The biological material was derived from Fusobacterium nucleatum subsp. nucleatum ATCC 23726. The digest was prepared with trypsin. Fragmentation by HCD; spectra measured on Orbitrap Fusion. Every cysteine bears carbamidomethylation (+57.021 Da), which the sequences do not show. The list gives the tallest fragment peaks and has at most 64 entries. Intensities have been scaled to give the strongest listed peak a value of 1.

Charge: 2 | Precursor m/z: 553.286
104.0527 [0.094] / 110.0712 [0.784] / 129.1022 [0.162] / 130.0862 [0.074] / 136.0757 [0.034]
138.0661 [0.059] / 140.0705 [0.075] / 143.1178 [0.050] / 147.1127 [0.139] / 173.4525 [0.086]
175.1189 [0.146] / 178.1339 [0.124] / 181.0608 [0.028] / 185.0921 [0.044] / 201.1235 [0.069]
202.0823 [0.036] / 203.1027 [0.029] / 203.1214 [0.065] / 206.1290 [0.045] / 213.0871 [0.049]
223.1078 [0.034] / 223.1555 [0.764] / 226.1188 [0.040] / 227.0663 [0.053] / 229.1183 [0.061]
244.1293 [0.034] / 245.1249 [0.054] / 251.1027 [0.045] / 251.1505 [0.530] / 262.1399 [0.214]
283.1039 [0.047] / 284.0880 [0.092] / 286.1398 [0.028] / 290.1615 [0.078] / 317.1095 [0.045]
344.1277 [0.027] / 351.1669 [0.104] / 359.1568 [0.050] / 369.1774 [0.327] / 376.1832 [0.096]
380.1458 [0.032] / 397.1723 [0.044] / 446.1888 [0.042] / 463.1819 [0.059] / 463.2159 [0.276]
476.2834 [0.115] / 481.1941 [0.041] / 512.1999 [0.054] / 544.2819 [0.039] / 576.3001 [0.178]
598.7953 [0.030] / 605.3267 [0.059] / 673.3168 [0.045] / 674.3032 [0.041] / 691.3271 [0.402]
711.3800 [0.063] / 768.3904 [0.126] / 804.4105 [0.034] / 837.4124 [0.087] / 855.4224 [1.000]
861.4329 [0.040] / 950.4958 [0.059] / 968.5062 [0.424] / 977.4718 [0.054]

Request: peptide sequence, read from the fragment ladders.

The precursor ion at m/z 553.286 carries charge 2+, so its neutral mass is 1104.557 Da.

y series, read from the C-terminus, starting from water plus a proton (19.018):
y1 175.1189: +156.1011 = R
y 476.2834: +301.1645 = residues left unassigned
y 605.3267: +129.0433 = E
y 768.3904: +163.0637 = Y
y 855.4224: +87.0320 = S
y 968.5062: +113.0838 = L/I
Going from the last y ion to the whole peptide (MH+): 137.06 = H

Putting the steps together: HLSYE[gap 301.1645]R. This is not a full sequence. L stands for leucine or isoleucine, which have the same mass.

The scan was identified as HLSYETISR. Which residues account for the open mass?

The gap of 301.1645 is TIS, calculated 301.164.
The peptide's calculated mass is 1104.556 Da.

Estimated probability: 0.99
Peak annotations: y1 175.12, y4 476.28, y5 605.33, y6 768.39, y7 855.42, y8 968.51, b2 251.15, y2-NH3 245.12, y6-NH3^2+ 376.18, y7-H2O 837.41, y8-H2O 950.50, a2 223.16, p-H2O^2+ 544.28, internal LS 201.12, internal SY-CO 223.11, internal SY 251.10, internal SYE 380.15, internal SYET 481.19, immonium H 110.07, immonium Y 136.08